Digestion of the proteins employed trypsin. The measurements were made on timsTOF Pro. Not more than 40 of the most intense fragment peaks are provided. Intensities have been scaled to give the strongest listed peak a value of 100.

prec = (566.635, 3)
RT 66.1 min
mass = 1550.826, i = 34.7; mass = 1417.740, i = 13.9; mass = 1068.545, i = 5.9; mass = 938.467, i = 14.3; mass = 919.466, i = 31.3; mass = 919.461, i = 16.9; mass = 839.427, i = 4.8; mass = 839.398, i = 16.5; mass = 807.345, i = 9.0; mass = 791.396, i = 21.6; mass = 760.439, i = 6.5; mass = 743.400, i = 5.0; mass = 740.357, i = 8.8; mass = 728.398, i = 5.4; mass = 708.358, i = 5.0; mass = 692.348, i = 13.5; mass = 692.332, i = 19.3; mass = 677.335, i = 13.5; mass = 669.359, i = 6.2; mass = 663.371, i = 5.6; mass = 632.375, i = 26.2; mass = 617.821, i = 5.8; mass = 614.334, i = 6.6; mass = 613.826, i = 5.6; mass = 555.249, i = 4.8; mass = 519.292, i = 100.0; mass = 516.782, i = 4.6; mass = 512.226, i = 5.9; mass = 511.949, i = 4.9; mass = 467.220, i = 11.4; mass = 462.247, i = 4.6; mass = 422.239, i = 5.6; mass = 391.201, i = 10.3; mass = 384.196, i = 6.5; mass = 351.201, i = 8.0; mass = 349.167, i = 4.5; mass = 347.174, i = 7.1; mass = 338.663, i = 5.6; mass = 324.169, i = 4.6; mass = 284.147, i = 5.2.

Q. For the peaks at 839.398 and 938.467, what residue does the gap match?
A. A gap of 99.069 fits valine (V), residue mass 99.068.

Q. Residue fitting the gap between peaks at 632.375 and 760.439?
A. That is a gap of 128.064, so it matches glutamine (Q) (residue mass 128.059).

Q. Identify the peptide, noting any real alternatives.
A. FPQVHTEVQIPAFGK, probability 99%

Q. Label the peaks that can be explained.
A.
519.292 y5
1550.826 y14
632.375 y6
692.332 int PQVHTE
839.398 b7
938.467 b8
692.348 b6-H2O
467.220 int VHTE
351.201 y3
347.174 b6-NH3++
614.334 y11++ iso1
760.439 y7
422.239 y4
663.371 y12++
613.826 y11++
743.400 y7-NH3
462.247 int PQVH

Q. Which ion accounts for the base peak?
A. m/z 519.292, ion y5, the last 5 residues (PAFGK), charge 1+.

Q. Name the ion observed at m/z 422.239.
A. What appears at m/z 422.239 is y4, namely the last 4 residues (AFGK), charge 1+.